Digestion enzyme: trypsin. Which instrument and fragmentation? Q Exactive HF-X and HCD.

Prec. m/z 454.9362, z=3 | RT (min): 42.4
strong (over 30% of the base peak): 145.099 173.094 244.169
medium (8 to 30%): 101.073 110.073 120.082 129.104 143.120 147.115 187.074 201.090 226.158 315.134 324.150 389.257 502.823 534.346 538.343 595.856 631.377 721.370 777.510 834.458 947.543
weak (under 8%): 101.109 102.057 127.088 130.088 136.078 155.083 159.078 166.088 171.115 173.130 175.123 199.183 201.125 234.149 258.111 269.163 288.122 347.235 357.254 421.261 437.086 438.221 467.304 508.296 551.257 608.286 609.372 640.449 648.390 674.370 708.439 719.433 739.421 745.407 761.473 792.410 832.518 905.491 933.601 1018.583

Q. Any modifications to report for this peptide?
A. No.

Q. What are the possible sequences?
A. TADAAGVHGIIIPK (confidence 99%)

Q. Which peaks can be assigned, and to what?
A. imm K (101.109), imm H (110.073), y1-H2O (129.104), y1-NH3 (130.088), internal GI-CO (143.120), a2 (145.099), y1 (147.115), b2-H2O (155.083), internal AD-CO (159.078), internal GI (171.115), b2 (173.094), internal AD (187.074), y2-H2O (226.158), y2 (244.169), internal ADA (258.111), b3 (288.122), internal DAAG (315.134), y3 (357.254), y7++ (389.257), internal HGII (421.261), y9++ (467.304), y10++ (502.823), y11++ (538.343), y12++ (595.856), y13++ (631.377), y6 (640.449), y7 (777.510), y9 (933.601)

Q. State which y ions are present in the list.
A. y1, y2, y3, y6, y7, y9, y10, y11, y12 and y13.

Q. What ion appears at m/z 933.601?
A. The ion observed at m/z 933.601 is y9. It represents the last 9 residues (GVHGIIIPK), charge 1+.